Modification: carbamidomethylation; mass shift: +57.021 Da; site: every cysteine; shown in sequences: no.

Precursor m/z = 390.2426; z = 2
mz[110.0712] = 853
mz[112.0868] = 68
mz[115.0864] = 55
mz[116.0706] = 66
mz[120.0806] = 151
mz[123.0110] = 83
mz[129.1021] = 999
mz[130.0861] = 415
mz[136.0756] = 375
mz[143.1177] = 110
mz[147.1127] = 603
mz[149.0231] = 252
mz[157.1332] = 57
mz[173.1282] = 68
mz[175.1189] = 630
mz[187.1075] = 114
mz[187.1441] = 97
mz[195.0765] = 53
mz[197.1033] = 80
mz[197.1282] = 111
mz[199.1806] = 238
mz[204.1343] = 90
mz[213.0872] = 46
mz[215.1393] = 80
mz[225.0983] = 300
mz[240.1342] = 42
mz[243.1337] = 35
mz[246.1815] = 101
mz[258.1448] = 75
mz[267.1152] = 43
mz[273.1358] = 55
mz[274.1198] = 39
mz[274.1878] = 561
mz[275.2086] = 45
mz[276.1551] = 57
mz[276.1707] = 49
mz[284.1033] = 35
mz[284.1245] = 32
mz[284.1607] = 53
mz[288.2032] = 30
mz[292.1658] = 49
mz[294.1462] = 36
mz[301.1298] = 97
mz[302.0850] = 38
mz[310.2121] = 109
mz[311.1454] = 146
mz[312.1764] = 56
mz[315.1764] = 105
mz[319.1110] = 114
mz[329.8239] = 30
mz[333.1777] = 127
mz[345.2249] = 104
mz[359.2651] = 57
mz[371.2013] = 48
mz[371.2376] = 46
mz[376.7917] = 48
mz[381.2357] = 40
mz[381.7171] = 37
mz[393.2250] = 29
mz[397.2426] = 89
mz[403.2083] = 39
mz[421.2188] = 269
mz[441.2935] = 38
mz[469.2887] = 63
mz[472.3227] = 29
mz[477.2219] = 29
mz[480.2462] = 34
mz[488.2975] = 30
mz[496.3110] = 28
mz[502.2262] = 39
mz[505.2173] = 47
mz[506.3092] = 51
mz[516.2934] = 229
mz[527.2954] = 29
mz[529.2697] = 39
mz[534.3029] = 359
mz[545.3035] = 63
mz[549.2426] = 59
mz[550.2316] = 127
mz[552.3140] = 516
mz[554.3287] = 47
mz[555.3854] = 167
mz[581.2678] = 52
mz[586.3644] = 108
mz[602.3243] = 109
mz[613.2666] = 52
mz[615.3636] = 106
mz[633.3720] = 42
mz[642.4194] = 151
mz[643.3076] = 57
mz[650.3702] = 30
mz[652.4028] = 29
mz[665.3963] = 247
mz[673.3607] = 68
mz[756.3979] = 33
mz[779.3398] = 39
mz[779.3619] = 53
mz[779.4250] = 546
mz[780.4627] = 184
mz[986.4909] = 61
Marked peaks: 147.11 is y1 +K; 246.18 is y2 +V; 359.27 is y3 +L; 555.39 is y5 +PV; 642.42 is y6 +S; 225.10 is b2 +HS; 421.22 is b4 +PV; 534.30 is b5 +L; 633.37 is b6 +V; 129.10 is y1-H2O; 130.09 is y1-NH3; 403.21 is b4-H2O; 516.29 is b5-H2O; 615.36 is b6-H2O; 197.10 is a2; 393.23 is a4; 506.31 is a5; 381.24 is parent-H2O^2; 284.16 is internal SPV; 310.21 is internal PVL; 397.24 is internal SPVL; 110.07 is imm H
ID: HSPVLVK
Confidence in the match: near certain, 98%
Chemical formula: C36H62N10O9; Theoretical neutral mass: 778.4701 Da; Error: +0.7 ppm; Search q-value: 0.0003; Measured neutral mass: 778.471 Da; Residues whose order the peaks leave open: P3-V4

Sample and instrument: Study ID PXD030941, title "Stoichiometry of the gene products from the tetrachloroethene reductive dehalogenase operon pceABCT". Cell-free extracts and soluble and membrane fractions from cultures grown on H2 with tetrachloroethene were analysed by discovery shotgun proteomics. These runs guided peptide selection for a targeted, heavy-peptide quantification. Protease: trypsin. The mass spectrometer used for acquisition was Orbitrap Exploris 480.